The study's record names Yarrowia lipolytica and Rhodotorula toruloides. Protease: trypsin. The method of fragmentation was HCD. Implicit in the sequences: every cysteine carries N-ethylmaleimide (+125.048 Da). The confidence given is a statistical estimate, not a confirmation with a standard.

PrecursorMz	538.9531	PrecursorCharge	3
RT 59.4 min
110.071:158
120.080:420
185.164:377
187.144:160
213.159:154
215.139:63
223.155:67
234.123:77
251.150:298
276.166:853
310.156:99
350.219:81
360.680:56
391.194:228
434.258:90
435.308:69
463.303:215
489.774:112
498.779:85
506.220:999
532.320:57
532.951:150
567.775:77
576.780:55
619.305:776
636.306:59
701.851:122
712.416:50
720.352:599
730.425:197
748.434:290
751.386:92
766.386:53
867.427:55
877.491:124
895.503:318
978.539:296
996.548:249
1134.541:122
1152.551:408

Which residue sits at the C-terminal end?
Arginine (R).

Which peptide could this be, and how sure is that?
LVLHPSTFTLDDTR (very strong)

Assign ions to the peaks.
110.071  imm. H
120.080  imm. F
185.164  a(2)
187.144  TL-28 internal
213.159  b(2)
215.139  TL internal
223.155  LH-28 internal
251.150  LH internal
276.166  y(2)
310.156  y(5)^2+
350.219  VLH internal
360.680  y(6)^2+
391.194  y(3)
435.308  a(4)
463.303  b(4)
489.774  b(9)-18^2+
498.779  b(9)^2+
506.220  y(4)
532.951  precursor-18^3+
567.775  y(10)-18^2+
576.780  y(10)^2+
619.305  y(5)
636.306  y(11)-18^2+
701.851  y(12)^2+
720.352  y(6)
730.425  b(7)-18
748.434  b(7)
751.386  y(13)^2+
867.427  y(7)
877.491  b(8)-18
895.503  b(8)
978.539  b(9)-18
996.548  b(9)
1134.541  y(10)-18
1152.551  y(10)

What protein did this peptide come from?
Anthranilate phosphoribosyltransferase (RHTO0S_09e03818g, A0A061BBV0, Rhodotorula toruloides), residues 48 to 61; it is shared, with other genes numbering 1.

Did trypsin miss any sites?
Zero.